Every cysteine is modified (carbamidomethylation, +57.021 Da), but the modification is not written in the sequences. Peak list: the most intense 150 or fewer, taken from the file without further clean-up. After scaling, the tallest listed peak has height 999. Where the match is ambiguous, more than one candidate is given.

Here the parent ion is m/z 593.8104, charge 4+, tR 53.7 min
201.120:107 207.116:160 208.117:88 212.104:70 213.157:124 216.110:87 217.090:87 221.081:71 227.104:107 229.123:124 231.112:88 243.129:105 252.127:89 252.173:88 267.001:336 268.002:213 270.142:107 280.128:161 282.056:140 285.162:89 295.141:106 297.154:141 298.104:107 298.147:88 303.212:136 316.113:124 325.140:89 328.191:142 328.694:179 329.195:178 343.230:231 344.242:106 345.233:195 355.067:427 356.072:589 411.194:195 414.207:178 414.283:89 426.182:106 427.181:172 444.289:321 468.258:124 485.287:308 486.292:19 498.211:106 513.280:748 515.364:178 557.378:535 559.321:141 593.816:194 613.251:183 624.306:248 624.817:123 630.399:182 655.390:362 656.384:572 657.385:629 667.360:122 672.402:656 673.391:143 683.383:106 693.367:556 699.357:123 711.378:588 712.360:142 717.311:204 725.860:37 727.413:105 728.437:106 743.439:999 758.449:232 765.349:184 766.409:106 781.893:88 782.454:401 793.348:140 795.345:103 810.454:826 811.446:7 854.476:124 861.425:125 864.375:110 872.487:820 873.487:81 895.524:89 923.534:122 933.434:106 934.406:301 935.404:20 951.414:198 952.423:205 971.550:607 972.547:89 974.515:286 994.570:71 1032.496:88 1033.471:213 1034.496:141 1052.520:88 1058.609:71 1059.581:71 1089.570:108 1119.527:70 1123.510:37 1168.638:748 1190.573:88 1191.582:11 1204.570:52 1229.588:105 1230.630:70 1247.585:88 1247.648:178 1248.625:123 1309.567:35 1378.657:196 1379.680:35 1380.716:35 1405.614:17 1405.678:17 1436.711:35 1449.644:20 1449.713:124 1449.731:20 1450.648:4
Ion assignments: 303.212 y2+, 515.364 y4+, 630.399 y5+, 758.449 y6+, 974.515 y8+, 1089.570 y9+, 624.306 y11++, 1378.657 y12+, 1449.713 y13+, 781.893 y14++, 414.207 b4+, 513.280 b5+, 711.378 b7+, 810.454 b8+, 923.534 b9+, 994.570 b10+, 1229.588 y11-H2O+, 297.154 b6-NH3++, 693.367 b7-H2O+, 1380.716 b14-H2O+, 683.383 a7+, 782.454 a8+
Suggested sequence: RAEGVPTVIAMGTDTDQDVLRK (0.99)
Modified residues: none
Elemental formula: C99H170N30O35S
Calculated mass: 2371.2166 Da
Error: -1.7 ppm
Backbone bonds with an ion: 13 of 21
Order not shown by the fragments: R1-G4, P6-T7, G12-T13, T15-D16, V19-L20, R21-K22

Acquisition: The biological material was derived from Oncorhynchus mykiss. Experimental condition: material: posterior intestinal mucosa; treatment: mock exposure (sterile tryptic soya broth); time: 3 days post exposure; extract: FASP tryptic digest. For digestion, trypsin was used. The instrument was TripleTOF 5600.